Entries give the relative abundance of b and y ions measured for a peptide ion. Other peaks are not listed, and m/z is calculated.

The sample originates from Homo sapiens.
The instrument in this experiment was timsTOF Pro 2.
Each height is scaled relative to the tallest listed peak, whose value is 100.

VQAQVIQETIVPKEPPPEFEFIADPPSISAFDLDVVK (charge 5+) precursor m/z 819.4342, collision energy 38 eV
228.134 46 b2
299.171 60 b3
427.230 100 b4
460.277 69 y4
526.298 58 b5
573.361 61 y5
639.382 40 b6
688.388 53 y6
694.377 87 y13²⁺
767.441 56 b7
787.409 45 y15²⁺
830.967 87 b15²⁺
835.456 51 y7
879.493 91 b16²⁺
896.484 27 b8
906.493 38 y8
992.541 66 b18²⁺
993.525 82 y9
997.531 53 b9
1106.609 16 y10
1110.615 25 b10
1130.597 50 b20²⁺
1209.684 63 b11
1290.694 52 y12
1306.737 46 b12
1387.747 67 y13
1502.774 15 y14
1573.811 8 y15

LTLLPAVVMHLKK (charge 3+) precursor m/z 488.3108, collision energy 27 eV
215.139 39 b2
328.223 83 b3
378.233 36 y6²⁺
388.292 50 y3
427.768 4 y7²⁺
441.307 56 b4
511.813 100 y9²⁺
525.351 41 y4
568.355 29 y10²⁺
609.397 12 b6
624.897 64 y11²⁺
656.391 33 y5
708.465 34 b7
755.460 43 y6
854.528 30 y7
925.565 38 y8
1022.618 34 y9
1135.702 17 y10

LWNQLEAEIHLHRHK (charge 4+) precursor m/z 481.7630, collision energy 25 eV
289.169 28 y4²⁺
300.171 58 b2
414.214 14 b3
414.241 43 y6²⁺
440.273 100 y3
470.783 25 y7²⁺
535.304 21 y8²⁺
542.272 34 b4
570.823 26 y9²⁺
577.332 20 y4
635.344 92 y10²⁺
655.356 24 b5
690.416 30 y5
691.886 25 y11²⁺
827.475 17 y6

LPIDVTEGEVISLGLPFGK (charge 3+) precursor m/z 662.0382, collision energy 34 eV
351.203 24 y3
366.226 32 y7²⁺
439.255 19 b4
448.255 44 y4
466.284 28 y9²⁺
538.324 23 b5
561.340 26 y5
618.361 69 y6
639.371 31 b6
731.445 24 y7
768.414 32 b7
818.477 100 y8
825.435 13 b8
931.561 25 y9
954.478 34 b9
1030.630 21 y10
1053.546 54 b10
1166.630 11 b11
1216.694 14 y12
1253.662 13 b12

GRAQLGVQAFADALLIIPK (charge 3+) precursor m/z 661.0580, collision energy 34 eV
214.130 12 b2
244.166 36 y2
285.167 15 b3
292.169 16 b6²⁺
341.703 17 b7²⁺
357.250 33 y3
405.733 22 b8²⁺
413.226 10 b4
441.251 29 b9²⁺
470.334 16 y4
514.785 17 b10²⁺
526.310 15 b5
550.304 20 b11²⁺
550.839 11 y10²⁺
583.331 78 b6
583.418 22 y5
607.817 18 b12²⁺
643.336 59 b13²⁺
650.387 15 y12²⁺
682.399 100 b7
696.502 22 y6
699.878 15 b14²⁺
756.420 14 b15²⁺
767.539 21 y7
810.458 70 b8
881.495 93 b9
882.566 88 y8
884.522 8 y17²⁺
953.603 63 y9
1028.564 25 b10
1099.601 5 b11
1100.671 17 y10
1171.708 19 y11
1214.628 10 b12
1285.665 8 b13
1299.767 11 y12
1398.749 6 b14
1511.833 6 b15
1624.917 2 b16

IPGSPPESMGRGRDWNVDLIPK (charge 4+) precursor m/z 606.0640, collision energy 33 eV
244.166 71 y2
470.334 49 y4
555.274 100 b11²⁺
585.361 67 y5
678.346 57 b7
684.429 49 y6
976.458 63 b18²⁺
984.551 90 y8
985.499 82 y17²⁺
1033.000 68 b19²⁺
1034.026 42 y18²⁺
1106.052 67 y20²⁺

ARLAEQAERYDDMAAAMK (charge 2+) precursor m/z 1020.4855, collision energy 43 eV
412.267 74 b4
491.265 59 y5
541.309 100 b5
622.305 70 y6
1418.666 33 b12

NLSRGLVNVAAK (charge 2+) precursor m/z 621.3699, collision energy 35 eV
228.134 41 b2
289.187 24 y3
471.267 29 b4
502.298 51 y5
641.373 4 b6
740.441 44 b7
771.472 20 y8
854.484 100 b8
927.573 45 y9
953.553 25 b9
1014.605 32 y10
1024.590 24 b10
1095.627 65 b11